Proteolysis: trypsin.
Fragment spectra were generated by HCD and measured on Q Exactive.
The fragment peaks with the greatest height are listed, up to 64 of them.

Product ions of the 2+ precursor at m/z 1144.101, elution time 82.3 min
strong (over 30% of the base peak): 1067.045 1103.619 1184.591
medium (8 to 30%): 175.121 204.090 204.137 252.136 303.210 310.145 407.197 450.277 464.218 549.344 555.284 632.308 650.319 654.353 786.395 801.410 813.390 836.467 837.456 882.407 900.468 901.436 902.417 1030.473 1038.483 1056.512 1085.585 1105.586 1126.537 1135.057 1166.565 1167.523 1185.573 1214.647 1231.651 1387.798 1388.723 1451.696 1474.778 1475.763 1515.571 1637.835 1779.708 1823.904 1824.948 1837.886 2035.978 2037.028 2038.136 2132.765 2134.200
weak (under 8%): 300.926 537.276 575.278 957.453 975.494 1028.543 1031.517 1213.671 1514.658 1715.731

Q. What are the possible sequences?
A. GPPPDSVYSGVQPGIGTEVFVGK
Reliability: 0.99

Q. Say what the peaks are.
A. 204.137 y2 | 252.136 b3 | 303.210 y3 | 310.145 PPD internal | 407.197 PPPD internal | 450.277 y4 | 464.218 b5 | 549.344 y5 | 555.284 PGIGTE internal | 632.308 b7-H2O | 650.319 b7 | 813.390 b8 | 836.467 y8 | 882.407 b9-H2O | 957.453 b10 | 1038.483 b11-H2O | 1056.512 b11 | 1067.045 y21 2+ | 1085.585 y11-H2O | 1103.619 y11 | 1135.057 p-H2O 2+ | 1166.565 b12-H2O | 1167.523 b12-NH3 | 1184.591 b12 | 1213.671 y12-H2O | 1214.647 y12-NH3 | 1231.651 y12 | 1451.696 b15 | 1474.778 y15 | 1637.835 y16 | 1837.886 b19